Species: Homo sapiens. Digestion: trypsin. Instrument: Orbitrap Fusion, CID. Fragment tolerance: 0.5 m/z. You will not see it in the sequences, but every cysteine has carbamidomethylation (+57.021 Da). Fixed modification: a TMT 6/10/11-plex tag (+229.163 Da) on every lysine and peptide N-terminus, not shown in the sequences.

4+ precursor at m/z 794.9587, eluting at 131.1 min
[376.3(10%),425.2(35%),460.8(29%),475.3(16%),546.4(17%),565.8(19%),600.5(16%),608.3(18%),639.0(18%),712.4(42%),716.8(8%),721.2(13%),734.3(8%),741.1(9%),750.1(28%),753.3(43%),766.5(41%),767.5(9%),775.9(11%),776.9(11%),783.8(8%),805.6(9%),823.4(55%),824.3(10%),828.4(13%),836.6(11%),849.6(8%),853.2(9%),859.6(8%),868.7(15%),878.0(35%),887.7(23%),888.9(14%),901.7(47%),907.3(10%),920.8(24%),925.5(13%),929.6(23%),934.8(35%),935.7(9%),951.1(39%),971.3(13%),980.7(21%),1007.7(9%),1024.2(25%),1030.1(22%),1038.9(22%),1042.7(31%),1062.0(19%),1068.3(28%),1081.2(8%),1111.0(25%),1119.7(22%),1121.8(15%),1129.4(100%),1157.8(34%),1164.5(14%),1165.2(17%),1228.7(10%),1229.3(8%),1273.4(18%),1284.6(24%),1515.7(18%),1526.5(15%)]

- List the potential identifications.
  LQHIQAPLSWELVRPHIYGYAVK [very strong]

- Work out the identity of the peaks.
  y_1: 376.3
b_5(2+): 425.2
b_6(2+): 460.8
y_2: 475.3
y_3: 546.4
b_3: 608.3
y_9(2+): 639.0
b_16(3+): 712.4
y_10(2+): 716.8
y_17(3+): 753.3
y_5: 766.5
y_5+i: 767.5
y_12(2+) or b_12(2+): 823.4
b_5: 849.6
b_20(3+): 878.0
y_13(2+): 887.7
b_21(3+): 901.7
b_6: 920.8
y_6: 929.6
b_22(3+): 934.8
b_14(2+): 951.1
y_14(2+): 980.7
y_15(2+): 1024.2
y_7: 1042.7
b_16(2+): 1068.3
y_17(2+): 1129.4
y_19(2+): 1228.7

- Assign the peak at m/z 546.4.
  m/z 546.4 is labelled y_3, which refers to the last 3 residues (AVK), charge 1+.

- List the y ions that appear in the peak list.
  y1, y2, y3, y5, y6, y7, y9, y10, y13, y14, y15, y17 and y19.

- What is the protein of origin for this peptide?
  Thiol S-methyltransferase TMT1A (TMT1A, Q9H8H3), residues 222 to 244.